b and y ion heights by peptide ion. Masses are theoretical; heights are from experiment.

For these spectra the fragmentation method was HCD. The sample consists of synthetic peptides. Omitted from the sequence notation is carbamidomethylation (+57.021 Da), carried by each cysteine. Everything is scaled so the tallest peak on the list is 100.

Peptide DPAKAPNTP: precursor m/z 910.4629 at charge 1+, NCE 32
• [213.087, 11] b2
• [217.118, 4] y2
• [284.124, 23] b3
• [331.161, 1] y3
• [412.219, 34] b4
• [428.214, 30] y4
• [483.256, 100] b5
• [499.251, 18] y5
• [580.309, 3] b6
• [627.346, 12] y6
• [694.352, 3] b7
• [698.383, 3] y7

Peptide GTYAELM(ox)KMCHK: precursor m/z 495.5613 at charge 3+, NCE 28
• [147.113, 3] y1
• [159.076, 16] b2
• [284.172, 1] y2
• [322.140, 1] b3
• [425.690, 2] y6++
• [444.202, 1] y3
• [482.232, 9] y7++
• [546.754, 19] y8++
• [582.272, 57] y9++
• [663.804, 100] y10++
• [669.786, 1] b11++
• [850.373, 4] y6
• [963.457, 2] y7

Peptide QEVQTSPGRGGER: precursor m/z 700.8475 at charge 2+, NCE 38
• [175.119, 79] y1
• [258.108, 72] b2
• [357.177, 37] b3
• [364.694, 14] y7++
• [408.210, 16] y8++
• [418.204, 33] y4
• [458.733, 12] y9++
• [485.235, 9] b4
• [522.763, 12] y10++
• [572.297, 100] y11++
• [636.818, 12] y12++
• [728.380, 16] y7
• [815.412, 9] y8
• [916.460, 12] y9
• [983.490, 9] b9
• [1044.518, 9] y10
• [1226.576, 23] b12

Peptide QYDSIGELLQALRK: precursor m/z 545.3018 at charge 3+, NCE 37
• [147.113, 5] y1
• [244.171, 2] y4++
• [292.129, 2] b2
• [303.214, 9] y2
• [308.200, 4] y5++
• [364.742, 10] y6++
• [407.156, 2] b3
• [416.298, 14] y3
• [421.285, 11] y7++
• [485.806, 4] y8++
• [487.335, 46] y4
• [494.188, 2] b4
• [514.317, 31] y9++
• [570.859, 9] y10++
• [607.272, 1] b5
• [614.375, 6] y11++
• [615.394, 100] y5
• [664.294, 2] b6
• [671.888, 5] y12++
• [728.478, 63] y6
• [793.336, 3] b7
• [841.562, 26] y7
• [906.420, 1] b8
• [970.604, 6] y8
• [1027.626, 36] y9
• [1140.710, 2] y10
• [1227.742, 1] y11

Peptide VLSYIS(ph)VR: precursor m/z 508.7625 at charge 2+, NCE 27
• [175.119, 7] y1
• [213.160, 54] b2
• [274.187, 11] y2
• [300.192, 9] b3
• [359.170, 2] y5++
• [402.686, 2] y6++
• [441.186, 8] y3
• [459.228, 4] y7++
• [463.255, 1] b4
• [554.270, 8] y4
• [717.333, 13] y5
• [804.365, 100] y6
• [917.449, 12] y7

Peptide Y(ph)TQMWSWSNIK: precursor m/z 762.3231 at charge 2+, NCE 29
• [147.113, 9] y1
• [260.197, 4] y2
• [345.085, 22] b2
• [374.240, 9] y3
• [460.735, 2] y7++
• [461.272, 28] y4
• [473.143, 54] b3
• [590.284, 2] y9++
• [604.184, 20] b4
• [647.351, 26] y5
• [734.383, 89] y6
• [790.263, 10] b5
• [920.462, 100] y7
• [1051.503, 63] y8
• [1179.562, 16] y9